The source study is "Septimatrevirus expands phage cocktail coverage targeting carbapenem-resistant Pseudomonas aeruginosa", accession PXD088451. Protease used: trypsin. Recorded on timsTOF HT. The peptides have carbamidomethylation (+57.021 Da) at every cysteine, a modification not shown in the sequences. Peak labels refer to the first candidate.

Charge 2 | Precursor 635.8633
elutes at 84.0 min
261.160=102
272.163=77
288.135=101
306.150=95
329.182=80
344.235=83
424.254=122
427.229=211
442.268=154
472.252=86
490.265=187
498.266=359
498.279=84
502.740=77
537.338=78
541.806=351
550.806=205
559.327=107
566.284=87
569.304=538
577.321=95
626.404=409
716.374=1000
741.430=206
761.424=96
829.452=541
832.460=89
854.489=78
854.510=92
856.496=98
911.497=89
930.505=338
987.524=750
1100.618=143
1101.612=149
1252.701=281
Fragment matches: 261.160 [internal-LF], 272.163 [internal-IGT], 424.254 [b5-H2O+], 427.229 [y4+], 442.268 [b5+], 498.266 [y5+], 537.338 [b6-H2O+], 541.806 [y11-H2O++], 550.806 [y11++], 569.304 [y6+], 577.321 [y12-H2O++], 716.374 [y7+], 829.452 [y8+], 930.505 [y9+], 987.524 [y10+], 1100.618 [y11+], 1101.612 [y11+ 13C]
Peptide matches:
1. VAIGTLFAASLAH | 0.99
Calculated monoisotopic mass: 1269.7081 Da | Error: +3.1 ppm | Matched intensity: 68% | Bonds covered: 8 of 12 | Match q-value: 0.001 | Neutral mass: 1269.712 Da | Peptide ends: one end was not made by the enzyme | Residues whose order the peaks leave open: V1-A2, S10-H13